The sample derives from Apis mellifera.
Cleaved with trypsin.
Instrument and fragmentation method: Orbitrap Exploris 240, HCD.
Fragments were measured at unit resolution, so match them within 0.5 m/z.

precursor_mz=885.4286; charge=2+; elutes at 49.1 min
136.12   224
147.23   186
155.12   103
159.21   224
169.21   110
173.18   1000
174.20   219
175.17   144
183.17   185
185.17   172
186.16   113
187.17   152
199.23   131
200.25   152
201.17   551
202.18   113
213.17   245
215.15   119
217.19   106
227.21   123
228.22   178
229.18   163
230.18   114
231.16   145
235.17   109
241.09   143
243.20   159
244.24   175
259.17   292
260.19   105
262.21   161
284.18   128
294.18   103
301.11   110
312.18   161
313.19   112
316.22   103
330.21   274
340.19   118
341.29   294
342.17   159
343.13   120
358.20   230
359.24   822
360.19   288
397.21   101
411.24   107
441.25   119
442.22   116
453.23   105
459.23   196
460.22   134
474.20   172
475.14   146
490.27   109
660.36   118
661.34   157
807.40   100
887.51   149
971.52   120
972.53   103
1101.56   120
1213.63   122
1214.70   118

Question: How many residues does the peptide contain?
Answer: It contains 15 residues.

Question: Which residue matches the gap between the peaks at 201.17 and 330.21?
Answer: The separation is 129.04, consistent with glutamate (E) at residue mass 129.04.

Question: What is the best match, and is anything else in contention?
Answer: TVEEVLEYFSVDPDK (0.99)

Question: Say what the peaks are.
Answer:
| m/z | ion |
|---|---|
| 136.12 | Imm-Y |
| 147.23 | y1 |
| 173.18 | a2 |
| 183.17 | b2-H2O |
| 201.17 | b2 |
| 262.21 | y2 |
| 312.18 | b3-H2O |
| 330.21 | b3 |
| 359.24 | y3 |
| 360.19 | y3 isotope |
| 441.25 | b4-H2O |
| 459.23 | b4 |
| 474.20 | y4 |
| 660.36 | y6 |
| 807.40 | y7 |

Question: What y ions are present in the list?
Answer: y1, y2, y3, y4, y6 and y7.